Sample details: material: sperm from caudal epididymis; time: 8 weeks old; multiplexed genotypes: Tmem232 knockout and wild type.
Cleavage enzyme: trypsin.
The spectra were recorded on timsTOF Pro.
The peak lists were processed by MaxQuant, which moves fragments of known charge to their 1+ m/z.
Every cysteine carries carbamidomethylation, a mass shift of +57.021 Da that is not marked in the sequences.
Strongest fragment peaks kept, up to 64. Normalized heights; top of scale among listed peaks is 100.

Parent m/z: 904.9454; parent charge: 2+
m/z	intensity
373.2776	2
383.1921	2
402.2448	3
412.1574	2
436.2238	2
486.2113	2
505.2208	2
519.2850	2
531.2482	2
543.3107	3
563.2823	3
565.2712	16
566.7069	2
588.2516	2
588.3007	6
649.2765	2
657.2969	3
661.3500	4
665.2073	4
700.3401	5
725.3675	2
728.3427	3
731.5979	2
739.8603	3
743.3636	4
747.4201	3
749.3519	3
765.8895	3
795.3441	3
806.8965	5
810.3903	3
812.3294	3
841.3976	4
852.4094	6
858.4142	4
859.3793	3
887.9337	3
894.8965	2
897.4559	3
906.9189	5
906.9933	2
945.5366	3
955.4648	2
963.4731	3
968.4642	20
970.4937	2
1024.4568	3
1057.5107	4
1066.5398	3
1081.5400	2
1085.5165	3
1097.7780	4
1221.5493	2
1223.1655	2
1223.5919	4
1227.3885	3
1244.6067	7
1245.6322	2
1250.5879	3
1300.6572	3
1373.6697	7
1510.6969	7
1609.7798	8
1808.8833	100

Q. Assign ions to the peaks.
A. {"402.2448": "y3 +NIR", "588.3007": "y5 +AD", "725.3675": "y6 +H", "968.4642": "y8 +GW", "1081.5400": "y9 +L", "1244.6067": "y10 +Y", "1373.6697": "y11 +E", "1510.6969": "y12 +H", "1609.7798": "y13 +V", "436.2238": "b4", "565.2712": "b5 +E", "728.3427": "b6 +Y", "700.3401": "a6", "1808.8833": "p"}

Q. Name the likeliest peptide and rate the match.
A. {"AQVHEYLGWHADNIR": 0.99}

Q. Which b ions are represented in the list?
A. b4, b5 and b6.

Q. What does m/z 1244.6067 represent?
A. That's y10 at m/z 1244.6067, in other words the last 10 residues (YLGWHADNIR), charge 1+.

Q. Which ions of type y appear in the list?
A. y3, y5, y6, y8, y9, y10, y11, y12 and y13.

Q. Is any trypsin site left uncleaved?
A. No site was missed.